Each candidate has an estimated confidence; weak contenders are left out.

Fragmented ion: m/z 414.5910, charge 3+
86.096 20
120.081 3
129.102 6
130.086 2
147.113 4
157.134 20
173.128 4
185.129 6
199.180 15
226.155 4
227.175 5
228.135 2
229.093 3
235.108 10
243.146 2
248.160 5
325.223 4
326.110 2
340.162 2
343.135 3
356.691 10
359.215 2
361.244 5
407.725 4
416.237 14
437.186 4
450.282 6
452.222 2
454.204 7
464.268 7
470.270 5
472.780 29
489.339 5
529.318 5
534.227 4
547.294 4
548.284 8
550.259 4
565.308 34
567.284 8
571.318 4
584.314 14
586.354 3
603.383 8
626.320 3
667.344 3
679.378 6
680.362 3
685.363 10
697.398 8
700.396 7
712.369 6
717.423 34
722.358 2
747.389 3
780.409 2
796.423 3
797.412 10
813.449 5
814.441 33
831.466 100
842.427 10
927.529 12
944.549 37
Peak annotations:
mz,ion
86.10,L/I immonium
129.10,y1-H2O
130.09,y1-NH3
147.11,y1
157.13,a2
185.13,b2
199.18,internal-LI-CO
227.18,internal-LI
228.14,internal-LN
229.09,internal-NN
243.15,internal-NK
248.16,y2
343.14,internal-NNN
359.22,y6++
361.24,y3
407.73,y7-NH3++
416.24,y7++
464.27,y8-NH3++
470.27,internal-NNKL
472.78,y8++
489.34,y4
529.32,y9++
586.35,y5-NH3
603.38,y5
700.40,y6-NH3
717.42,y6
813.45,y7-H2O
814.44,y7-NH3
831.47,y7
927.53,y8-NH3
944.55,y8
Proposed peptide: ALILNNNKLTK
P(correct): 0.99
Other contenders: none
Bonds covered: 9 of 10 | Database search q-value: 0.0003 | Source protein: Asporin (Aspn, Q99MQ4) | Order not fixed by the main ion series: A1-L2

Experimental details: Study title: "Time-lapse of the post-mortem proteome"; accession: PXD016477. Sample origin: Mus musculus. Digest: trypsin. Run on Q Exactive.